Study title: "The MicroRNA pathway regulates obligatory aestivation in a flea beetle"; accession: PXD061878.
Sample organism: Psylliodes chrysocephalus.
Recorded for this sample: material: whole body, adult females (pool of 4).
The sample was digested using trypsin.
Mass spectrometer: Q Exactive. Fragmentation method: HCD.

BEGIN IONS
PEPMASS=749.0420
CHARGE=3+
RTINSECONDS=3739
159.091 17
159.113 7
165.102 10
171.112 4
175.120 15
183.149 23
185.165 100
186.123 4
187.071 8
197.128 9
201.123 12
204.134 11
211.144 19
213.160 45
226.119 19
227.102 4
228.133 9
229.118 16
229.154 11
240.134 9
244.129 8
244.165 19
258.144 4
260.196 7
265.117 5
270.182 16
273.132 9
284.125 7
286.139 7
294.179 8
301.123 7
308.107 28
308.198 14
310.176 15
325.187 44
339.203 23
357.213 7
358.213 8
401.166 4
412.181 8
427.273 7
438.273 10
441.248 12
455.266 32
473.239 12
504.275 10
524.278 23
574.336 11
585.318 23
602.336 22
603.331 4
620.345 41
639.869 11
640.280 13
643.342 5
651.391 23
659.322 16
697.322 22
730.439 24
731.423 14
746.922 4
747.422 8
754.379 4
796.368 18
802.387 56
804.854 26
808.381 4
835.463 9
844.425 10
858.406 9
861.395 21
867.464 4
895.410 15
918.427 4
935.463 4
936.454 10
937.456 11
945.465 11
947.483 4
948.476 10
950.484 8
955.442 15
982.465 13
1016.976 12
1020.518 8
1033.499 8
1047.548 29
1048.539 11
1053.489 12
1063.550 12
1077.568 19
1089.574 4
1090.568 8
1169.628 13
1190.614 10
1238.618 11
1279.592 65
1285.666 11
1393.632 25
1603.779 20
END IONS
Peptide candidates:
- VLGSVGEPINPEAWHWYYK (confidence 99%)
Modifications: none; Intensity explained: 43%; Bonds covered: 13 of 18; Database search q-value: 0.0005; From protein: Acetyl-coenzyme A synthetase (PSYICH_LOCUS9216, A0A9P0D102); Position in protein: 403-421; Species: Psylliodes chrysocephalus; Measured neutral mass: 2244.104 Da; Residues whose order the peaks leave open: V1-L2, G6-E7, P8-I9, P11-E12, Y18-K19
Marked peaks:
y2: 310.176
y3: 473.239
y4: 659.322
y5: 796.368
y6: 982.465
y7: 1053.489
y9: 1279.592
y10: 1393.632
y10++: 697.322
y12: 1603.779
y12++: 802.387
y14++: 895.410
y17++: 1016.976
b2: 213.160
b3: 270.182
b4: 357.213
y13-NH3++: 858.406
y15-NH3++: 936.454
b4-H2O: 339.203
b5-H2O: 438.273
a2: 185.165
int GSV-H2O: 226.119
int LGS-H2O: 240.134
int GSV: 244.129
int LGS: 258.144
int GEP: 284.125
int VGE: 286.139
int PIN: 325.187
int NPEA: 412.181
immonium W: 159.091